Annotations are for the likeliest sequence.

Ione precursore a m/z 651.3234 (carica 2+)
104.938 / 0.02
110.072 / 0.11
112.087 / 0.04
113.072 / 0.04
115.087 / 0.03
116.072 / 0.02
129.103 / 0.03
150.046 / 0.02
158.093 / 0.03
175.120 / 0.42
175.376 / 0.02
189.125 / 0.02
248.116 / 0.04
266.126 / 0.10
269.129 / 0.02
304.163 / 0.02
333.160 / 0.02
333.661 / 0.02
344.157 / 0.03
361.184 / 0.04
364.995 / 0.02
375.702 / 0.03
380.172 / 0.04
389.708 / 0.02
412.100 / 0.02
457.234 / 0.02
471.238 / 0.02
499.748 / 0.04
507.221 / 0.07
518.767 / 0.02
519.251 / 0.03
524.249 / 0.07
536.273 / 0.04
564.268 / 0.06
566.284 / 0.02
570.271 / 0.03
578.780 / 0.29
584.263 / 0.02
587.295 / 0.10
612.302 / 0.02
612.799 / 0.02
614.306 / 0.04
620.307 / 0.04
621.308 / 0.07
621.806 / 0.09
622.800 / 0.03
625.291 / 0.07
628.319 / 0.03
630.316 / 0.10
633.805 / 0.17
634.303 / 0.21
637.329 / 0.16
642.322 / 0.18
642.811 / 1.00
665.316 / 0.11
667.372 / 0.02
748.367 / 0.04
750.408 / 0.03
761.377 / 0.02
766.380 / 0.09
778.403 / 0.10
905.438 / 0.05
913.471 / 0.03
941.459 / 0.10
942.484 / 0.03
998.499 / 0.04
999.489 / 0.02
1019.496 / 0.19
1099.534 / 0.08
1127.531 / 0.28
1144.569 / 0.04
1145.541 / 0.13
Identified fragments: 642.811: precursor-NH3^2 | 175.120: y1 | 578.780: y9-NH3^2 | 1127.531: b10 | 1019.496: y8-NH3 | 642.322: precursor-H2O^2 | 637.329: y5 | 110.072: immonium H | 665.316: b6 | 778.403: b7 | 941.459: b8 | 266.126: b3 | 587.295: y9^2 | 766.380: y6 | 1099.534: a10 | 524.249: y4 | 507.221: y4-NH3 | 564.268: b10^2 | 905.438: y7-NH3 | 112.087: immonium R-NH3 | 536.273: b5 | 248.116: b3-H2O | 614.306: y10-NH3^2 | 499.748: b9^2 | 361.184: y3 | 998.499: b9 | 380.172: b4 | 620.307: y5-NH3 | 748.367: y6-H2O | 344.157: y3-NH3 | 519.251: b5-NH3 | 913.471: a8 | 750.408: a7 | 158.093: y1-NH3 | 761.377: b7-NH3 | 518.767: y8^2 | 333.160: b6^2 | 471.238: b8^2 | 389.708: b7^2 | 304.163: y2
Candidate: GAHNREIYGER
P(correct): 0.99
PTMs: none
Calculated mass: 1300.6272 Da
Precursor error: +3.8 ppm
Bonds covered: 9 of 10
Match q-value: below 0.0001
From protein: CaiB/baiF CoA-transferase protein C7orf10 homolog (DEACI_1916, A0A8S0WFQ5)
Residues: 373-383
Observed mass: 1300.632 Da
Order not shown by the fragments: G1-A2

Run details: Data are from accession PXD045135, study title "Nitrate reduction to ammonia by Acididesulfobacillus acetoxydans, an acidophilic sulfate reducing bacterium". In terms of species, the sample is from Acididesulfobacillus acetoxydans. Cells sonicated, proteins reduced, alkylated, captured by protein aggregation capture, trypsin digested, C8 cleanup; nanoLC EASY-nLC1000 C18 50 min gradient, Orbitrap Exploris 480 DDA, MaxQuant LFQ. Proteins were cut into peptides with trypsin. MS instrument: Orbitrap Exploris 480 | fragmentation: HCD.